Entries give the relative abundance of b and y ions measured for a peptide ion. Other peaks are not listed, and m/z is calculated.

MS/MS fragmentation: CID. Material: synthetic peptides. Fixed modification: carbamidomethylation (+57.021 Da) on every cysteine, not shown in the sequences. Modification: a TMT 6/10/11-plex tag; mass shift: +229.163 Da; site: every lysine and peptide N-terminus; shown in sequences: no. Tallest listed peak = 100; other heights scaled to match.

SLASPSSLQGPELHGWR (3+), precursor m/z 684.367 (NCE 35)
278.143	5	y(4)++
317.202	5	b(1)
334.685	7	y(5)++
361.198	7	y(2)
399.206	2	y(6)++
418.220	41	y(3)
430.286	7	b(2)
447.733	38	y(7)++
476.243	64	y(8)++
501.323	25	b(3)
540.273	11	y(9)++
555.279	44	y(4)
588.355	81	b(4)
596.815	12	y(10)++
640.331	14	y(11)++
668.363	94	y(5)
732.373	9	y(13)++
772.440	24	b(6)
775.889	9	y(14)++
797.405	18	y(6)
817.441	39	b(14)++
845.952	19	b(15)++
859.472	56	b(7)
894.458	60	y(7)
938.991	28	b(16)++
951.480	100	y(8)
972.556	29	b(8)
1079.538	21	y(9)
1100.615	26	b(9)
1157.636	15	b(10)
1192.622	4	y(10)
1383.732	4	b(12)
1496.816	2	b(13)

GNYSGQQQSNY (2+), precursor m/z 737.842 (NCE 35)
287.192	3	b(1)
296.124	18	y(2)
383.156	29	y(3)
401.235	14	b(2)
511.215	29	y(4)
564.298	74	b(3)
639.273	94	y(5)
651.330	47	b(4)
708.351	16	b(5)
767.332	5	y(6)
824.353	21	y(7)
836.410	100	b(6)
911.385	34	y(8)
964.469	84	b(7)
1074.449	9	y(9)
1092.527	90	b(8)
1179.559	44	b(9)
1293.602	3	b(10)

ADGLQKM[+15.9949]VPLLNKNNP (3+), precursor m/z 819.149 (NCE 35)
416.234	40	b(2)
536.332	30	b(6)++
569.843	10	y(8)++
586.340	10	b(4)
609.849	50	b(7)++
659.384	90	b(8)++
701.414	20	y(4)
764.452	20	b(10)++
928.541	10	y(6)
1020.606	50	y(14)++
1041.625	10	y(7)
1113.666	10	b(14)++
1138.678	100	y(8)

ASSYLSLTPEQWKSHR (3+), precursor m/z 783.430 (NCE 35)
301.207	12	b(1)
312.178	5	y(2)
388.239	7	b(2)
399.210	12	y(3)
471.777	5	y(5)++
475.271	15	b(3)
535.806	27	y(6)++
600.328	2	y(7)++
638.335	46	b(4)
648.854	100	y(8)++
699.378	34	y(9)++
751.419	90	b(5)
755.920	27	y(10)++
756.468	29	y(4)
799.436	22	y(11)++
838.451	49	b(6)
855.978	20	y(12)++
937.510	15	y(13)++
942.547	20	y(5)
951.535	27	b(7)
975.540	29	b(13)++
981.026	17	y(14)++
1019.057	22	b(14)++
1024.542	46	y(15)++
1052.583	54	b(8)
1070.606	12	y(6)
1087.586	95	b(15)++
1199.648	7	y(7)
1278.678	17	b(10)
1296.701	61	y(8)
1397.749	10	y(9)
1406.736	7	b(11)
1510.833	2	y(10)
1597.865	2	y(11)

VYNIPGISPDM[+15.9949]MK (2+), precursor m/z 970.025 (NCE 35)
329.239	9	b(1)
376.276	6	y(1)
492.302	8	b(2)
507.316	3	y(2)
606.345	64	b(3)
610.814	3	y(9)++
654.352	23	y(3)
719.429	100	b(4)
769.379	1	y(4)
805.910	1	y(12)++
816.482	3	b(5)
866.431	12	y(5)
873.503	8	b(6)
953.463	19	y(6)
986.587	21	b(7)
1066.547	2	y(7)
1073.619	15	b(8)
1123.569	5	y(8)
1220.622	100	y(9)
1285.699	23	b(10)
1333.706	5	y(10)
1432.734	1	b(11)
1447.749	4	y(11)
1563.775	1	b(12)
1610.812	6	y(12)